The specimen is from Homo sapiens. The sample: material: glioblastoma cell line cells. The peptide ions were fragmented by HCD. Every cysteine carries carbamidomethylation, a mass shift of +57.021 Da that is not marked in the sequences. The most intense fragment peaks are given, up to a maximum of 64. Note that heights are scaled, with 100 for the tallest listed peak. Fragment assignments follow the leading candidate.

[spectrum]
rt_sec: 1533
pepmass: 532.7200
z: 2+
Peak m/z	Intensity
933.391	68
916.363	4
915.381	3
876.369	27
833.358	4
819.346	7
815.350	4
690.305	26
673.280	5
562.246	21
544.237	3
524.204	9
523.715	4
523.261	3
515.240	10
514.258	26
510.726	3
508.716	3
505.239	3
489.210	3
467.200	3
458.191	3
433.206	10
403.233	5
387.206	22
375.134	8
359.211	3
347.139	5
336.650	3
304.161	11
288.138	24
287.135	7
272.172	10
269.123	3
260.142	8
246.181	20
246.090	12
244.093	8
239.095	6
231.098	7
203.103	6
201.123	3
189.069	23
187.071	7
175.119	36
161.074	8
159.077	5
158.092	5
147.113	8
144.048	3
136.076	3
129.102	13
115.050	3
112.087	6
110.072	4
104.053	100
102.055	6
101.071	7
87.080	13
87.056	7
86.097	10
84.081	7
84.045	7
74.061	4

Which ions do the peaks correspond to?
y(1) = 175.119; y(2) = 304.161; y(3) = 433.206; y(4) = 562.246; y(5) = 690.305; y(6) = 819.346; y(7) = 876.369; y(8) = 933.391; y(8)++ = 467.200; b(2) = 189.069; b(3) = 246.090; b(4) = 375.134; y(1)-NH3 = 158.092; y(2)-NH3 = 287.135; y(4)-H2O = 544.237; y(5)-NH3 = 673.280; y(5)-H2O++ = 336.650; y(8)-H2O = 915.381; y(8)-NH3 = 916.363; y(8)-H2O++ = 458.191; a(2) = 161.074; a(4) = 347.139; precursor-H2O++ = 523.715; precursor-NH3++ = 524.204; GG-CO internal = 87.056; GG internal = 115.050; GE-CO internal = 159.077; GE internal = 187.071; GGE internal = 244.093; E-H2O immonium = 84.045; Q immonium = 101.071; E immonium = 102.055; M immonium = 104.053; R-NH3 immonium = 112.087

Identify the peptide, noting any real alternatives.
MGGEQEEER
Posterior probability: 99%
Alternatives: none found

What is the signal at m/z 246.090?
m/z 246.090 is labelled b(3), which refers to the first 3 residues (MGG), charge 1+.